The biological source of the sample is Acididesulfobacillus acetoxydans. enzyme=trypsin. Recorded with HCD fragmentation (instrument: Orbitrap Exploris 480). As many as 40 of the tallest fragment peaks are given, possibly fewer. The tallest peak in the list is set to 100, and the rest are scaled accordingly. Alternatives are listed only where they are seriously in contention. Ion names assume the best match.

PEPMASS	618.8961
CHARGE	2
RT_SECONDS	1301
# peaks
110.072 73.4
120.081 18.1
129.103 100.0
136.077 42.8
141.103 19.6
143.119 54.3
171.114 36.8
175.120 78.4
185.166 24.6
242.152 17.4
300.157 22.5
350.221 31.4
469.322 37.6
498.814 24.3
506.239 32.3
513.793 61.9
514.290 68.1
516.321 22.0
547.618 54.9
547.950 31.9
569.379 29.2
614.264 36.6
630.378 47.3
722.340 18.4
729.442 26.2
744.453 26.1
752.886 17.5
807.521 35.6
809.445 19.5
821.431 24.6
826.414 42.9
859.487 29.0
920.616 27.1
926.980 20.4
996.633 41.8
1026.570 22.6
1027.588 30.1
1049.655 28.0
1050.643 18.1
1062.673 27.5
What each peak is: y1 at 175.120, y5 at 569.379, y8 2+ at 469.322, b2 at 171.114, b3 at 300.157, b10 at 1062.673, y7-NH3 at 807.521, y8-NH3 at 920.616, y9-NH3 at 1049.655, a2 at 143.119
Putative peptide: AVEIVRPLLAR
Confidence: 90%
PTMs: none | Molecular formula: C56H101N17O14 | Calculated mass: 1235.7714 Da | Intensity explained: 27% | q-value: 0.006 | Protein match: Ferredoxin (DEACI_1001, A0A8S0W241) | Organism: Acididesulfobacillus acetoxydans | Neutral mass: 1235.778 Da | Residues whose order the peaks leave open: A1-V2, I4-R6, P7-A10
Another precursor seems to contribute: VIHFDVDPAEVNKNVR (3+, m/z 618.00): b3 at 350.221, y6 at 729.442, b7 at 826.414, y9 at 1026.570